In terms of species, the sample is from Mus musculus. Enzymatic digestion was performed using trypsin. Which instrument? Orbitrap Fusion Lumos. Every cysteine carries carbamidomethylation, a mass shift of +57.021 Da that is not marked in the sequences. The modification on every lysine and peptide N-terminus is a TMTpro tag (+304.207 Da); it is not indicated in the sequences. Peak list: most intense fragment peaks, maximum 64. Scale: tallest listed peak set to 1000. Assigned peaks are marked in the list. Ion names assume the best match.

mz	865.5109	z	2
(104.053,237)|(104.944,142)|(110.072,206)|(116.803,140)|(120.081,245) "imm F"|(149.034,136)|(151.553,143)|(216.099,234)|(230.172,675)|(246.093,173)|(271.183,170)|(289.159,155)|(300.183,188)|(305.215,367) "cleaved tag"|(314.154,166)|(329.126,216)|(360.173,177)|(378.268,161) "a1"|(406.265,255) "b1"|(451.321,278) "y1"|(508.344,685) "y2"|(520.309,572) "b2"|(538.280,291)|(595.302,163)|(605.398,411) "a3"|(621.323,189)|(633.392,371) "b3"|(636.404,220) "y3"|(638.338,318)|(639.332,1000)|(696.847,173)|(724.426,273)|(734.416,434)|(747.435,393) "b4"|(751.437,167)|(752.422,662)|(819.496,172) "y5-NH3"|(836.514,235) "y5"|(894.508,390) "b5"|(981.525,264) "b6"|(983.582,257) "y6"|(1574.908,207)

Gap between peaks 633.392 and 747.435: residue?
The two peaks differ by 114.043; this matches asparagine (N), residue mass 114.043.

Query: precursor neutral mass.
Computed: 1729.007 Da. Method: (m/z − 1.00728) × 2.

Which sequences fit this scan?
  TNINFSLQGK - 0.99

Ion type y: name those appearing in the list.
y1, y2, y3, y5 and y6.

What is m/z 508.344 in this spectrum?
m/z 508.344 represents y2, namely the last 2 residues (GK), charge 1+.

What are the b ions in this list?
b1, b2, b3, b4, b5 and b6.